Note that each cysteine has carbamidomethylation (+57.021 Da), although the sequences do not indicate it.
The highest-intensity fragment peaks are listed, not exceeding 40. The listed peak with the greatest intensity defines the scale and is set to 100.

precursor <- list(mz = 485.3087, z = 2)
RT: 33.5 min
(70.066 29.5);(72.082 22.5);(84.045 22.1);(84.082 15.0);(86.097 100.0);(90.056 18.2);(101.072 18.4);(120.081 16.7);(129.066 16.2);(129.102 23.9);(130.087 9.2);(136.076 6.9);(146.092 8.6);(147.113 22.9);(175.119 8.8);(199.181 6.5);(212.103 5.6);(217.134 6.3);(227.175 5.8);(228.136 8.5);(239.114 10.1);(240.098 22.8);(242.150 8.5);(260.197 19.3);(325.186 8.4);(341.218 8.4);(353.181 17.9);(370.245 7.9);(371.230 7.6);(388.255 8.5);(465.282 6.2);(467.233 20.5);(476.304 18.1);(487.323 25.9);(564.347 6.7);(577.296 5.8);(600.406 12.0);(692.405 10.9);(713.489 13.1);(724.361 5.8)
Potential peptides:
#1 QQLIVQLK (very strong, 99%)
Modified residues: none | Elemental formula: C44H80N12O12 | Precursor mass error: +1.0 ppm | Intensity explained: 74% | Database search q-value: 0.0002 | Species: Myxococcus xanthus | Neutral mass: 968.603 Da
Labelled peaks:
* 147.113 = y1 +K
* 260.197 = y2 +L
* 388.255 = y3 +Q
* 487.323 = y4 +V
* 600.406 = y5 +I
* 713.489 = y6 +L
* 129.102 = y1-H2O
* 130.087 = y1-NH3
* 370.245 = y3-H2O
* 371.230 = y3-NH3
* 239.114 = b2-H2O
* 240.098 = b2-NH3
* 353.181 = b3-NH3
* 465.282 = b4-H2O
* 564.347 = b5-H2O
* 692.405 = b6-H2O
* 101.072 = a1
* 476.304 = precursor-H2O++
* 199.181 = int LI-CO
* 227.175 = int LI
* 228.136 = int VQ
* 242.150 = int QL
* 341.218 = int IVQ
* 72.082 = V immonium
* 84.045 = Q-NH3 immonium
* 84.082 = K-NH3 immonium
* 86.097 = L/I immonium

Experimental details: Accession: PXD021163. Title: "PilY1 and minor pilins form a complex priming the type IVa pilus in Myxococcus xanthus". The origin of the sample is Myxococcus xanthus DK 1622. Experimental condition: strain: DK1622 derivative. Digested with trypsin. Instrument | Q Exactive.